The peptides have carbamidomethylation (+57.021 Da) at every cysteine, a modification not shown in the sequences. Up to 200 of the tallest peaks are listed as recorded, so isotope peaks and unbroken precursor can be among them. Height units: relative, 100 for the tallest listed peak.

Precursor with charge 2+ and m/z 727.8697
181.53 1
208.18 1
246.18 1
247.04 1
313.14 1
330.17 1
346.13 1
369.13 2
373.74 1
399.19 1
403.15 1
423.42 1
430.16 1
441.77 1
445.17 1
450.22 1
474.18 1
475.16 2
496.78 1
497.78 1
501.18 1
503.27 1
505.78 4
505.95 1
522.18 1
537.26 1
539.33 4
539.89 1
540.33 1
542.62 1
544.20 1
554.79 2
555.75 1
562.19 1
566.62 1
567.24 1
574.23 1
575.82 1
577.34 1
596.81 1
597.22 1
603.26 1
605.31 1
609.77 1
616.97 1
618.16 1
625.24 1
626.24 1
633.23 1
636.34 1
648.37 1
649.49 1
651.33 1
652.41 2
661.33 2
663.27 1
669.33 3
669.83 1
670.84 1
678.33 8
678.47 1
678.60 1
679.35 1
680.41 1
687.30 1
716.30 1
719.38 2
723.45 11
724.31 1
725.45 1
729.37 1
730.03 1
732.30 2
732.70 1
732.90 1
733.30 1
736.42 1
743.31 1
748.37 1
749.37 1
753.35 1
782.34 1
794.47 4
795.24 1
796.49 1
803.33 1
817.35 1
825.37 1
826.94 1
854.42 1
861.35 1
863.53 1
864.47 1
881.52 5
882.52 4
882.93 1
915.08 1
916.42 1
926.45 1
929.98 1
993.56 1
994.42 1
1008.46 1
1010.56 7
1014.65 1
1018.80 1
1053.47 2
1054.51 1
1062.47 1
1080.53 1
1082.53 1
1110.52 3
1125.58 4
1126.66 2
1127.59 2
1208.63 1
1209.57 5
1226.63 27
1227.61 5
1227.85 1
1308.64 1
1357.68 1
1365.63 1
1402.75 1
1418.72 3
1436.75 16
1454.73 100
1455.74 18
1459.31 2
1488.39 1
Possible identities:
* VETDESAALHGVVK [confident]
Elemental formula: C62H103N17O23
Mass error: -11.3 ppm
Matched intensity: 71%
Cleavages seen: 13 of 13
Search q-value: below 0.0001
Protein: NAD(P)-binding protein (PDIGIT_LOCUS10752, A0A9W4XMQ5)
Species: Periconia digitata
Measured neutral mass: 1453.725 Da
Residues whose order the peaks leave open: none
Ion assignments: 246.18 y2, 330.17 b3, 496.78 y10-18(2+), 505.78 y10(2+), 539.33 y5, 554.79 y11-17(2+), 555.75 b11(2+), 574.23 b5, 605.31 y12-17(2+), 652.41 y6, 669.33 y13-18(2+), 669.83 y13-18(2+) 13C, 678.33 y13(2+), 723.45 y7, 732.30 b7, 733.30 b7 13C, 794.47 y8, 803.33 b8, 881.52 y9, 882.52 y9 13C, 916.42 b9, 1010.56 y10, 1053.47 b10, 1110.52 b11, 1125.58 y11, 1208.63 y12-18, 1209.57 b12, 1226.63 y12, 1308.64 b13, 1454.73 prec, 1455.74 prec 13C

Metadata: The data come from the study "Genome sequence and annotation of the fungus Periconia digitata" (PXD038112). Organism of origin: Periconia digitata. Conditions of this sample: strain: Y3 (CNCM I-4278); material: mycelium. Proteolysis was carried out with trypsin. Acquisition was done on timsTOF Pro.